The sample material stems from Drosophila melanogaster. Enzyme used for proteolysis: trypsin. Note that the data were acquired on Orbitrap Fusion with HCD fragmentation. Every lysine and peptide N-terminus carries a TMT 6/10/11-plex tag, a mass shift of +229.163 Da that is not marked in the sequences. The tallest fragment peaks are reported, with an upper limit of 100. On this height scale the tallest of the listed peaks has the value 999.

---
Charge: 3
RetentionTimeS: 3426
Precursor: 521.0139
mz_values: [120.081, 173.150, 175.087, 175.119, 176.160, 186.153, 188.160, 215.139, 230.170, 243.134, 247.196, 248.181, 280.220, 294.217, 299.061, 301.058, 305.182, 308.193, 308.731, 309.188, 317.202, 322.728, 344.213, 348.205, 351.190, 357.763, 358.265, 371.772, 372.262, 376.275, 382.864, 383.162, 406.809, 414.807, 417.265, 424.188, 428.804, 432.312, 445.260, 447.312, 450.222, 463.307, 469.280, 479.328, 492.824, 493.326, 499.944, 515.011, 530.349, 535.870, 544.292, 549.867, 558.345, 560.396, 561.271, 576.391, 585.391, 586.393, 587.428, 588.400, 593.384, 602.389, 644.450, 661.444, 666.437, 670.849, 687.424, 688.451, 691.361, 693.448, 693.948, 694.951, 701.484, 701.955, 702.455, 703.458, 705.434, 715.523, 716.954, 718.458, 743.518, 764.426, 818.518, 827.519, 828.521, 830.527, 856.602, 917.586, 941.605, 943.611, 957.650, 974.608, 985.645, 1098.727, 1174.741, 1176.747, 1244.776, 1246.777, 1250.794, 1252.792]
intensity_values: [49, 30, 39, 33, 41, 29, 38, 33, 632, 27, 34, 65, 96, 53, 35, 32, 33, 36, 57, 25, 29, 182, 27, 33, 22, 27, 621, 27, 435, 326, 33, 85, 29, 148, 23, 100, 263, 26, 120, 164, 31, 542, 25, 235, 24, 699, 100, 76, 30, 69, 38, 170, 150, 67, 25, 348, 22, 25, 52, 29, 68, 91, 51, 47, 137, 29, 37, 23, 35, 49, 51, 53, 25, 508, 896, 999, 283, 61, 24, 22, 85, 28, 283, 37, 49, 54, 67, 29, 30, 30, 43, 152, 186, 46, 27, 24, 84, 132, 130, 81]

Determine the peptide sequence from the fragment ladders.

From precursor m/z 521.0139 and charge 3+, the neutral mass comes to 1560.020 Da.

Reading the y ions from the C-terminus, with water plus a proton (19.018) as the start:
y1 376.275: +357.257 = K(+229.16)
y2 463.307: +87.032 = S
y3 576.391: +113.084 = L/I
y4 705.434: +129.043 = E
y5 818.518: +113.084 = L/I
y6 917.586: +99.068 = V
y7 974.608: +57.022 = G
Subtract the last y ion from the whole peptide (MH+): 586.42 = K(+229.16) with the terminal +229.16

Series: b; read from: N-terminus; start: a proton (1.007):
b1 587.428: +586.421 = K(+229.16) with the terminal +229.16
b2 644.450: +57.022 = G
b3 743.518: +99.068 = V
b4 856.602: +113.084 = L/I
b5 985.645: +129.043 = E
b6 1098.727: +113.082 = L/I
(MH+ - H2O) less the final b ion: 444.29 = tentatively K(+229.16) + S, order unknown

Matched to KGVLEISK, 1560.022 Da calc. Caveat: nothing in these steps tells L from I.

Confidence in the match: very strong, 99%
Assignments:
y1: 376.28
y2: 463.31
y3: 576.39
y4: 705.43
y5: 818.52
y6: 917.59
y7: 974.61
b1: 587.43
b1(2+): 294.22
b2: 644.45
b2(2+): 322.73
b3: 743.52
b3(2+): 372.26
b4: 856.60
b4(2+): 428.80
b5: 985.65
b5(2+): 493.33
b6: 1098.73
b6(2+): 549.87
b7(2+): 593.38
y1-H2O: 358.27
y4-H2O: 687.42
y4-H2O(2+): 344.21
a3: 715.52
a5: 957.65
prec-H2O(3+): 515.01
tag ion: 230.17